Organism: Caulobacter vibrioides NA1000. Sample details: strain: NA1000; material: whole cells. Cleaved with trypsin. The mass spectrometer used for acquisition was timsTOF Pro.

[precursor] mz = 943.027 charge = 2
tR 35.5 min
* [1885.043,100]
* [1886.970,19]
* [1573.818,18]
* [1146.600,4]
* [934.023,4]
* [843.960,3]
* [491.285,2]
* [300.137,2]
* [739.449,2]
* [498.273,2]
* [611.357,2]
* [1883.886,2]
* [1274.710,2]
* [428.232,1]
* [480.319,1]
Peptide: VVIPAMKPGATLTDVGSTK (0.90)
Calculated mass: 1884.0390 Da
Share of listed intensity explained: 86%
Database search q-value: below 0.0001
From protein: prephenate dehydrogenase (CCNA_02307, A0A0H3CA35)
Position in protein: 87-105
Taxon: Caulobacter vibrioides
Neutral mass: 1884.039 Da
Residues whose order the peaks leave open: P4-A5, P8-D14, V15-K19
Marked peaks: 1885.043 is prec, 1573.818 is y16, 1146.600 is y12, 934.023 is prec-H2O++, 843.960 is y17++, 491.285 is y5, 300.137 is int. PAM, 739.449 is b7, 611.357 is b6, 1274.710 is y13, 428.232 is int. PAMK, 480.319 is b5